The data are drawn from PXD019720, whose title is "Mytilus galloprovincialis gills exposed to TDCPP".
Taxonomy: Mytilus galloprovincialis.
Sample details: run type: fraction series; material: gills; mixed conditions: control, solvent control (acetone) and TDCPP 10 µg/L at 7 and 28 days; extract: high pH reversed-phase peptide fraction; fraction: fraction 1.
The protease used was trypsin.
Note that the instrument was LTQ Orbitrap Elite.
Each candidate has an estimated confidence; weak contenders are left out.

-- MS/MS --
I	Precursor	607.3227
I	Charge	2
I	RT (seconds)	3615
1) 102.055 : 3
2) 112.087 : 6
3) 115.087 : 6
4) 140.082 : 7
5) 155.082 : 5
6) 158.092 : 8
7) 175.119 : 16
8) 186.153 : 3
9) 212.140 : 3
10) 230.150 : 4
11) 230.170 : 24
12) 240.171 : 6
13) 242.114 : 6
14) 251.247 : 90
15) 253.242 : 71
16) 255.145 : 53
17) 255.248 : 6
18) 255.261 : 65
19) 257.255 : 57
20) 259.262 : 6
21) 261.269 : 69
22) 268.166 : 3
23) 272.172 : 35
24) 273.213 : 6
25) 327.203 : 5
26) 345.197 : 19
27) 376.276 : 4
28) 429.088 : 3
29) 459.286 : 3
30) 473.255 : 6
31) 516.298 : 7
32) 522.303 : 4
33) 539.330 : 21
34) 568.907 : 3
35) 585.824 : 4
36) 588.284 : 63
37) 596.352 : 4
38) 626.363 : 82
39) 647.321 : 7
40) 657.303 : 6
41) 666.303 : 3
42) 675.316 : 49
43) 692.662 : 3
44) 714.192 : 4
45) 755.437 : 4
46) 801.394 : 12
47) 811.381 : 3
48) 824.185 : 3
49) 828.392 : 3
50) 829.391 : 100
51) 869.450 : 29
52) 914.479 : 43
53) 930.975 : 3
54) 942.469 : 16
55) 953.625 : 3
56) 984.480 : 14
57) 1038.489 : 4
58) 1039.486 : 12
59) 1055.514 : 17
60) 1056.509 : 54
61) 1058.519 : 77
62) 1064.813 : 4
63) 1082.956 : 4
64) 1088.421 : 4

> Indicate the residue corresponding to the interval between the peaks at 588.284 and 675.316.
With a residue mass of 87.032, serine (S) matches the gap of 87.032.

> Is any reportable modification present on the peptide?
Yes. Reportable: a TMT 6/10/11-plex tag on the N-terminus.

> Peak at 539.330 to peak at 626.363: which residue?
For a gap of 87.033, the match is serine (S), with residue mass 87.032.

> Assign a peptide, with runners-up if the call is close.
[TMT6plex]-DQDSPGIPR - 99%

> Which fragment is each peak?
829.391 b6
626.363 y6
588.284 b3
255.145 y2-NH3
675.316 b4
914.479 a7
272.172 y2
869.450 y8
230.170 whole tag
539.330 y5
345.197 b1
942.469 b7
175.119 y1
801.394 a6
158.092 y1-NH3
647.321 a4
657.303 b4-H2O
473.255 b2
112.087 R-NH3 immonium
242.114 internal-SPG
155.082 internal-PG
522.303 y5-NH3
268.166 internal-PGI
811.381 b6-H2O

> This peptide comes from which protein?
Uncharacterized protein (MGAL_10B034925, A0A8B6FB62), residues 138 to 146.